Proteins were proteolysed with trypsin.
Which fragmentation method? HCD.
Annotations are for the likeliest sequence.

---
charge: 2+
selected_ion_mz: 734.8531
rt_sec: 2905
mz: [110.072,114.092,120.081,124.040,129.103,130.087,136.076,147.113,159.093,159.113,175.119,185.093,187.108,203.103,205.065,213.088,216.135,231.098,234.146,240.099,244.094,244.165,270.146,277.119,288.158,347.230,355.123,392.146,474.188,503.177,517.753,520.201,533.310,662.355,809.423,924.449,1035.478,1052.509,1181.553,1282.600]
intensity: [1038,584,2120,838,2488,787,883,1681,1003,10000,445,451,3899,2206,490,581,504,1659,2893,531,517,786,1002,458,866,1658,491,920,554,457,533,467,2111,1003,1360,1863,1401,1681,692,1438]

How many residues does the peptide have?
12 residues in total.

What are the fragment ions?
* 147.11 = y1
* 234.15 = y2
* 347.23 = y3
* 533.31 = y4
* 662.36 = y5
* 809.42 = y6
* 924.45 = y7
* 1052.51 = y8
* 1181.55 = y9
* 1282.60 = y10
* 187.11 = b2
* 288.16 = b3
* 129.10 = y1-H2O
* 130.09 = y1-NH3
* 216.14 = y2-H2O
* 1035.48 = y8-NH3
* 517.75 = y8-H2O^2
* 270.15 = b3-H2O
* 159.11 = a2
* 203.10 = internal TE-CO
* 213.09 = internal TE-H2O
* 231.10 = internal TE
* 244.09 = internal QD
* 277.12 = internal FE
* 392.15 = internal DFE
* 474.19 = internal TEQD
* 120.08 = immonium F
* 159.09 = immonium W

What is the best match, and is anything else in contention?
SVTEQDFEWLSK 99%

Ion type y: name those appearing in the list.
y1, y2, y3, y4, y5, y6, y7, y8, y9 and y10.

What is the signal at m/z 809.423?
Peak m/z 809.423 -> y6: the last 6 residues (FEWLSK), charge 1+.

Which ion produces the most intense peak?
What appears at m/z 159.113 is a2, namely the first 2 residues (SV), charge 1+, minus CO.